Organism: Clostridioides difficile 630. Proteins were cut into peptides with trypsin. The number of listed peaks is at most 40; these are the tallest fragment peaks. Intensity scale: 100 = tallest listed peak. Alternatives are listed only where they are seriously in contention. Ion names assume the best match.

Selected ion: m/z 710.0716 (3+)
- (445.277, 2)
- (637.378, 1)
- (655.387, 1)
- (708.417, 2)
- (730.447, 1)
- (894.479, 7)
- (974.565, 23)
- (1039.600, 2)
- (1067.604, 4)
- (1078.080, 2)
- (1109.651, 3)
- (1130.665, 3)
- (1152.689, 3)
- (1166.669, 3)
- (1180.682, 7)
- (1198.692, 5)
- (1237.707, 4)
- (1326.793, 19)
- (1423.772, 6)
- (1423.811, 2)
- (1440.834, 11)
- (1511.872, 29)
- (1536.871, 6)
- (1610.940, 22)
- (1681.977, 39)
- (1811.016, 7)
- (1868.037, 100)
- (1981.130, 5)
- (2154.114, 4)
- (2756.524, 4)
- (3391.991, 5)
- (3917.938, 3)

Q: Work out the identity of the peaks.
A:
445.277,y5
655.387,y13-17^2
730.447,y8
974.565,y10
1130.665,y11
1326.793,y13
1423.811,y14-17
1440.834,y14
1511.872,y15
1610.940,y16
1681.977,y17
1811.016,y18
1868.037,y19
1981.130,y20

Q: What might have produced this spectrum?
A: FLGEAVANPVRPFTAILGGAK [99%]

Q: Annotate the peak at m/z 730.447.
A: Ion y8 is the peak at m/z 730.447: the last 8 residues (TAILGGAK), charge 1+.

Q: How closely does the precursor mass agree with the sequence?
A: Error in ppm: +4.2 (calculated m/z 710.0686).

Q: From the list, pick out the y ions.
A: y5, y8, y10, y11, y13, y14, y15, y16, y17, y18, y19 and y20.

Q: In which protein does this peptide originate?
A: Phosphoglycerate kinase (pgk, Q181T8), residues 183 to 203.